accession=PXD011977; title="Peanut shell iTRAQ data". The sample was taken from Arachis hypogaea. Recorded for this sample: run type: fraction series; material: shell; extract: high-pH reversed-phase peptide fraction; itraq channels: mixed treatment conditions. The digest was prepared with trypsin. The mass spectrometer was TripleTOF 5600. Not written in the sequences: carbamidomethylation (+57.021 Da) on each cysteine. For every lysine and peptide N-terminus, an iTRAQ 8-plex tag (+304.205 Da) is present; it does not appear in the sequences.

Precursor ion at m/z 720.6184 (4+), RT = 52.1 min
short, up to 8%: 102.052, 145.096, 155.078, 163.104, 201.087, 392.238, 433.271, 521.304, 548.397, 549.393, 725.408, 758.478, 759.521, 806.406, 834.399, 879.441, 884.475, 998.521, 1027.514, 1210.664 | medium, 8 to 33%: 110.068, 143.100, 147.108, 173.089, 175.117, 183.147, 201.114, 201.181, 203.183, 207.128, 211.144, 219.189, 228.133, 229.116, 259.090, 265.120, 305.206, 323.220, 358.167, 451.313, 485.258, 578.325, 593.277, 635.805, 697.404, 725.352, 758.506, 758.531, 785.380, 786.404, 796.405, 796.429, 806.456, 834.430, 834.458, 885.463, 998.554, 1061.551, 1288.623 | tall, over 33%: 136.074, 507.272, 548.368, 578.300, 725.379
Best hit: SDAFATEFDLEAEEYVPLPK
How sure: good, 90%
Precursor mass error: -10.2 ppm; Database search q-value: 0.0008; Precursor neutral mass: 2878.444 Da; Residues whose order the peaks leave open: T6-D9, L10-V16, P17-L18
Identified fragments: y(2) 548.368, Y immonium 136.074, b(2) 507.272, b(3) 578.300, b(4) 725.379, y(1) 451.313, y(4) 758.506, b(5) 796.405, b(9) 1288.623, b(6)-H2O 879.441, b(1) 392.238